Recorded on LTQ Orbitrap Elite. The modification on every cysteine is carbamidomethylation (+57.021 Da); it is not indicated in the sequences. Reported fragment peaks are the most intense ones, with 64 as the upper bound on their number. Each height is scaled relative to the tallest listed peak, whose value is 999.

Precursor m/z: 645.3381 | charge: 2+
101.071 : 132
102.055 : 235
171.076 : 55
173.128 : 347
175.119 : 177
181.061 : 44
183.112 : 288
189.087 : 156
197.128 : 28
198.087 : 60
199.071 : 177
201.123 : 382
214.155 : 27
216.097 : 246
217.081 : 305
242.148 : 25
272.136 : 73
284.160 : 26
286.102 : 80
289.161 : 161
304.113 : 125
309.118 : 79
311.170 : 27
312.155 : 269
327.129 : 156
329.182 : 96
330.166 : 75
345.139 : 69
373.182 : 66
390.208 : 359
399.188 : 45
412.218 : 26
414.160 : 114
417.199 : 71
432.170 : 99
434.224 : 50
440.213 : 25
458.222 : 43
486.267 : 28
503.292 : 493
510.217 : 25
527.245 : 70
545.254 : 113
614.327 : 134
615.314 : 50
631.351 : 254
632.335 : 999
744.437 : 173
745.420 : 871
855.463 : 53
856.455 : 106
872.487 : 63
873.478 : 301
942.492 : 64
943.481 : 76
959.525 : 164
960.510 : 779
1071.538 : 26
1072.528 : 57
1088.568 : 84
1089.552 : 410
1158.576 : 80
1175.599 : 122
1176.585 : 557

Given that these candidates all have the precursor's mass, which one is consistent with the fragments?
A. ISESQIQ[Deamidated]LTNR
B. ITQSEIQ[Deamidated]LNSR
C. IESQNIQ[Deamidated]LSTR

Option A, ISESQIQ[Deamidated]LTNR. Matched b and y ions: 14 for A, 2 for B and 5 for C.

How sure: 0.99
Peak assignments: imm Q (101.071), imm E (102.055), a2 (173.128), y1 (175.119), b2-H2O (183.112), SE-CO internal (189.087), SQ-H2O internal (198.087), SE-H2O internal (199.071), b2 (201.123), QI-CO internal (214.155), SQ internal (216.097), SE internal (217.081), QI internal (242.148), y2-NH3 (272.136), SES-H2O internal (286.102), y2 (289.161), SES internal (304.113), SQI-H2O internal (311.170), b3-H2O (312.155), ESQ-H2O internal (327.129), SQI internal (329.182), b3 (330.166), ESQ internal (345.139), y3-NH3 (373.182), y3 (390.208), b4-H2O (399.188), b4 (417.199), SESQ internal (432.170), ESQI internal (458.222), y4-NH3 (486.267), y4 (503.292), b5-H2O (527.245), b5 (545.254), y5-H2O (614.327), y5-NH3 (615.314), y5 (632.335), y6 (745.420), y7-H2O (855.463), y7-NH3 (856.455), y7 (873.478), y8-H2O (942.492), y8-NH3 (943.481), y8 (960.510), y9-H2O (1071.538), y9-NH3 (1072.528), y9 (1089.552), y10-H2O (1158.576), y10 (1176.585)